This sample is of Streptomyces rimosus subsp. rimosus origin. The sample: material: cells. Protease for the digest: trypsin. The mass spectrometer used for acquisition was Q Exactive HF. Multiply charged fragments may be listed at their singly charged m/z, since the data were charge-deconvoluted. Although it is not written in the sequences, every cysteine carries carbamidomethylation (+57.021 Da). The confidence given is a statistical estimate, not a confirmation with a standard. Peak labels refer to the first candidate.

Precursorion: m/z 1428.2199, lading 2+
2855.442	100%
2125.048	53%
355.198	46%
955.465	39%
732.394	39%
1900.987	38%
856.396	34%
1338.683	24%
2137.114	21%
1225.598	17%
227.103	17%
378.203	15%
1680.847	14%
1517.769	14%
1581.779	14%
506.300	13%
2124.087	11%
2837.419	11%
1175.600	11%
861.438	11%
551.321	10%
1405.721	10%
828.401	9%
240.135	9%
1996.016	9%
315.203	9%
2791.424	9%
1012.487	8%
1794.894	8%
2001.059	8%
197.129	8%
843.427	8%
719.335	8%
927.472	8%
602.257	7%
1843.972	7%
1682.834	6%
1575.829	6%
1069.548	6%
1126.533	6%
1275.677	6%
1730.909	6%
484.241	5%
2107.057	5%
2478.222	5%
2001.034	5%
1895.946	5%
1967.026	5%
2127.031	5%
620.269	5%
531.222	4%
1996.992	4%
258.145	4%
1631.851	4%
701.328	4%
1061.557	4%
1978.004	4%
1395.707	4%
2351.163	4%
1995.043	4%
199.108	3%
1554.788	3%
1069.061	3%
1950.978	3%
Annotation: 378.20 (y3 +PVY), 506.30 (y4 +K), 732.39 (y6 +PE), 861.44 (y7 +E), 1061.56 (y9 +TV), 1175.60 (y10 +N), 1517.77 (y13 +GWV), 1843.97 (y17), 1900.99 (y18 +G), 2137.11 (y20 +HV), 1069.06 (y20^2), 620.27 (b7), 719.34 (b8 +V), 856.40 (b9 +H), 955.47 (b10 +V), 1012.49 (b11 +G), 1126.53 (b13 +GG), 1225.60 (b14 +V), 1338.68 (b15 +I), 1395.71 (b16 +G), 1581.78 (b17 +W), 1680.85 (b18 +V), 1794.89 (b19 +N), 1895.95 (b20 +T), 843.43 (y7-18), 531.22 (b6-18), 602.26 (b7-18), 701.33 (b8-18), 1978.00 (b21-17), 828.40 (a9), 927.47 (a10), 2855.44 (p), 197.13 (int PV), 199.11 (int EP-28), 227.10 (int EP), 240.14 (int EK-18), 258.15 (int EK), 355.20 (int PEK), 484.24 (int EPEK), 551.32 (int PEKPV)
Peptide call: SAGFADAVHVGGGVIGWVNTVEPEKPVY (almost certain)
Mods: none
Calculated monoisotopic mass: 2854.4290 Da
Matched intensity: 75%
Backbone bonds with an ion: 17 of 27
Species: Streptomyces rimosus
Neutral mass: 2854.425 Da
Stretches of unproven order: S1-A7, P23-E24, P26-Y28